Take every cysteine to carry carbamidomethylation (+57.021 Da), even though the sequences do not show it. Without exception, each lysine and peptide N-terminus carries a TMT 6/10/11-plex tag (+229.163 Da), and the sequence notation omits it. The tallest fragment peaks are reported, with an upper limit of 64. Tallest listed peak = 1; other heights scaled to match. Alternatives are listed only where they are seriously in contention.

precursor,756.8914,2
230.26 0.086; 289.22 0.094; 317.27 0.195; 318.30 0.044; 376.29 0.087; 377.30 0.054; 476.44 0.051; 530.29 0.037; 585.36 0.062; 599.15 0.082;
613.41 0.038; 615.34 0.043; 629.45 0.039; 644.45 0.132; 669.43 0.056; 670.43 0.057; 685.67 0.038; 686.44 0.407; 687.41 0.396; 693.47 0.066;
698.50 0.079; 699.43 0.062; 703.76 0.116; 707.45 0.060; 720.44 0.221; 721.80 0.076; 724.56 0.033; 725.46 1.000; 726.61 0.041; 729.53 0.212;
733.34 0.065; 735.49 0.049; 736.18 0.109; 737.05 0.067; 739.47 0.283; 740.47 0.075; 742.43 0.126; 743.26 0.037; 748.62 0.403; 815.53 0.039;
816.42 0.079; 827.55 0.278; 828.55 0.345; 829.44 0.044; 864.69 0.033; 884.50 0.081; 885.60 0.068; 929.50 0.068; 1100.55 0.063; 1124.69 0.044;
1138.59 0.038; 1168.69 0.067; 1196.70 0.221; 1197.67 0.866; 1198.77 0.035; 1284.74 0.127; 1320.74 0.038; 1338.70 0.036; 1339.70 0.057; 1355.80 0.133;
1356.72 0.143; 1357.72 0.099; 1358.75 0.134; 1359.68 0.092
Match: SPGNLEGPWGGGR
Assignment confidence: firm, 99%
Mods: only the fixed ones
Precursor error: -0.1 ppm
Matched intensity: 21%
From protein: Putative GTP-binding protein 6 (GTPBP6, O43824)
Protein positions: 43-55
Neutral mass: 1511.768 Da
Order not shown by the fragments: P2-N4, P8-G10
Assigned peaks:
ion	m/z
y3	289.22
b1	317.27
b4	585.36
y12++	599.15
y6	629.45
y7-NH3	669.43
a5	670.43
y7	686.44
b5	698.50
y8	815.53
b6	827.55
b7	884.50
y12	1196.70
b12-H2O	1320.74
b12	1338.70

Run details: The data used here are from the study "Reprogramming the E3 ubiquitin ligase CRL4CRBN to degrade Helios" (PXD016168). Sample from Homo sapiens. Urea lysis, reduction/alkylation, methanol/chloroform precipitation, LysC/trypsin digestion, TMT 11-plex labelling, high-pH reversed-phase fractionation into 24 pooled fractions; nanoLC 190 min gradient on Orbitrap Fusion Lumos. Sample details: run type: fraction series; strain: Jurkat; material: cells; health: T-cell acute lymphoblastic leukemia cell line; time: 4 hours; tmt channels: vehicle (DMSO) x3, ALV1 1 µM, ALV2 1 µM; fraction: 12. The proteins had been digested by trypsin. Instrument = Orbitrap Fusion Lumos; fragmentation = CID. Fragment tolerance: 0.5 m/z.